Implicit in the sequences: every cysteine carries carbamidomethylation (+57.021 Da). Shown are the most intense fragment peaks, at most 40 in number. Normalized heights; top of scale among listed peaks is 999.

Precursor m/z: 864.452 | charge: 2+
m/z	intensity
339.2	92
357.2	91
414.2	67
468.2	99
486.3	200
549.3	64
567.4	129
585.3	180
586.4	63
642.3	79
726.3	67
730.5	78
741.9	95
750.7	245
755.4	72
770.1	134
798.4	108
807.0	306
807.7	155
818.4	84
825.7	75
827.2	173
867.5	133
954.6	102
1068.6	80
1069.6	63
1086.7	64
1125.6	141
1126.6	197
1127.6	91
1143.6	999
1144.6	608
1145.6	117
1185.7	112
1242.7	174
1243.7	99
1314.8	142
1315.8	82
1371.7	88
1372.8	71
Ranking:
1. DIKEVPYKIVEHSNG [very high]
Protein's organism: Schizosaccharomyces pombe
Residues whose order the peaks leave open: P6-K8
Assigned peaks: 414.2 (y4+); 642.3 (y6+); 755.4 (y7+); 1143.6 (y10+); 1242.7 (y11+); 1371.7 (y12+); 750.7 (y13++); 807.0 (y14++); 357.2 (b3+); 486.3 (b4+); 585.3 (b5+); 1086.7 (b9+); 1185.7 (b10+); 1314.8 (b11+); 726.3 (b12++); 770.1 (b13++); 827.2 (b14++); 1125.6 (y10-H2O+); 1126.6 (y10-NH3+); 339.2 (b3-H2O+); 468.2 (b4-H2O+); 567.4 (b5-H2O+); 1068.6 (b9-H2O+); 586.4 (b5+ isotope); 1127.6 (y10-NH3+ isotope); 1144.6 (y10+ isotope); 1243.7 (y11+ isotope); 1315.8 (b11+ isotope); 1372.8 (y12+ isotope)

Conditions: The material is from Schizosaccharomyces pombe OY26. Protein cleavage by Asp-N. The peptide ions were fragmented by CID; the mass spectrometer was LTQ Orbitrap Elite. Fragment tolerance: 0.5 m/z.